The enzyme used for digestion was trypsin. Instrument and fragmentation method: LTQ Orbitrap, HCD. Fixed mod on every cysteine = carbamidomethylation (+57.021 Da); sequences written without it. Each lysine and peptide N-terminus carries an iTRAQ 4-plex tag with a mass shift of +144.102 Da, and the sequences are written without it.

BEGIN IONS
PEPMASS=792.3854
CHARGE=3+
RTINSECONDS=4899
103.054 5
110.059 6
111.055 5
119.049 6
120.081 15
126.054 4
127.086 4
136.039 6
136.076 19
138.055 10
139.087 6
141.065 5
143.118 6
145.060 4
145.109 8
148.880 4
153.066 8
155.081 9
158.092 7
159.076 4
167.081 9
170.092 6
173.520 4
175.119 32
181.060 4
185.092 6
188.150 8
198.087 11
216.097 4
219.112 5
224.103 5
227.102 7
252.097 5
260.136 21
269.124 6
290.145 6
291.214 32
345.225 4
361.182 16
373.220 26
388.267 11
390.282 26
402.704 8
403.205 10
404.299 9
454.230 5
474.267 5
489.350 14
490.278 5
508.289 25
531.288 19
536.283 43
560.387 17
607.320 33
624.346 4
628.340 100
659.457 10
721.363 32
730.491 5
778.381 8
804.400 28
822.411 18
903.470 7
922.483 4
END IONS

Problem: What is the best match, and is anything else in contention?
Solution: DLYANTVLSGGTTM[Oxidation]YPGIADR (0.90)

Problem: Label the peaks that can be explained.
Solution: y1 = 175.119; y2 = 290.145; y3 = 361.182; y4 = 474.267; y5 = 531.288; y6 = 628.340; b1 = 260.136; b2 = 373.220; b3 = 536.283; b4 = 607.320; b5 = 721.363; b6 = 822.411; y1-NH3 = 158.092; b6-H2O = 804.400; b7-H2O = 903.470; a2 = 345.225; a3 = 508.289; PG-CO internal = 127.086; GT-H2O internal = 141.065; SG internal = 145.060; PG internal = 155.081; GT internal = 159.076; NT-H2O internal = 198.087; NT internal = 216.097; PGIAD internal = 454.230; Imm-Y = 136.076; intact tag = 145.109

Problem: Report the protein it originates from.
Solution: Actin, cytoplasmic 2 (ACTG1, P63261), residues 292 to 312; the same sequence is also encoded elsewhere (other genes: 1).

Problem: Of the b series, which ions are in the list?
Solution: b1, b2, b3, b4, b5 and b6.